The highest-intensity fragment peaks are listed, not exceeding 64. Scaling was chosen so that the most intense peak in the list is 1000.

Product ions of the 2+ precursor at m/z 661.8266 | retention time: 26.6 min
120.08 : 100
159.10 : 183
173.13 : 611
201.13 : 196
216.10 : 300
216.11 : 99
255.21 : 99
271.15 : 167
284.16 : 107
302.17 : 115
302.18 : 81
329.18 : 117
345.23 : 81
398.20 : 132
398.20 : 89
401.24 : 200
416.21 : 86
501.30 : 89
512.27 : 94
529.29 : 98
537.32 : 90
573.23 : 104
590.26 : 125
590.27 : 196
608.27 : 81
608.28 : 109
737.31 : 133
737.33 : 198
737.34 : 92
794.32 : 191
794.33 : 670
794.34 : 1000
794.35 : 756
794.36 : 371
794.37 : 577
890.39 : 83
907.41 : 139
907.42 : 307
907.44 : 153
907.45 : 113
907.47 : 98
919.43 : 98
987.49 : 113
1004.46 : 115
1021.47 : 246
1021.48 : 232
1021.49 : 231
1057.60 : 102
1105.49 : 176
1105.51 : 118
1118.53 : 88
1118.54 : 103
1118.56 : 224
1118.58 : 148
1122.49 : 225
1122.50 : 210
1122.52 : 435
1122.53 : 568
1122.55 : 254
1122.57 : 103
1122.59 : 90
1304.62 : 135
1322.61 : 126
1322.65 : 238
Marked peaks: 120.08 is imm. F, 173.13 is a2, 284.16 is b3-H2O, 302.17 is b3, 329.18 is int ITN, 398.20 is b4-H2O, 416.21 is b4, 512.27 is b5-NH3, 529.29 is b5, 573.23 is y4-NH3, 590.27 is y4, 737.34 is y5, 794.35 is y6, 907.44 is y7, 987.49 is b9-NH3, 1004.46 is y8-NH3, 1021.49 is y8, 1105.51 is y9-NH3, 1118.56 is b10, 1122.53 is y9, 1322.65 is precursor
Proposed sequence: SITNLGFRDNW
Confidence in the match: 0.99
Mods: none; Calculated mass: 1321.6415 Da; Precursor error: -2.2 ppm; Explained intensity: 33%; Bonds covered: 7 of 10; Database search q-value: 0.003; Protein match: Protein FAM3C (FAM3C, Q92520); Position in protein: 172-182; Organism: Homo sapiens; Residues whose order the peaks leave open: S1-I2, R8-N10

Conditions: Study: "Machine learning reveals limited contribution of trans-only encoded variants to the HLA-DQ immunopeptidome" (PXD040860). organism=Homo sapiens. Recorded for this sample: run type: fraction series; strain: IHW09084; material: HLA-homozygous B lymphoblastoid cells; medium: RPMI with 15% fetal bovine serum and sodium pyruvate; extract: HLA-DQ-bound peptides (SPVL3 antibody affinity eluate); fraction: RP-HPLC fraction 23. The samples were not digested with a protease. The mass spectrometer was TripleTOF 5600.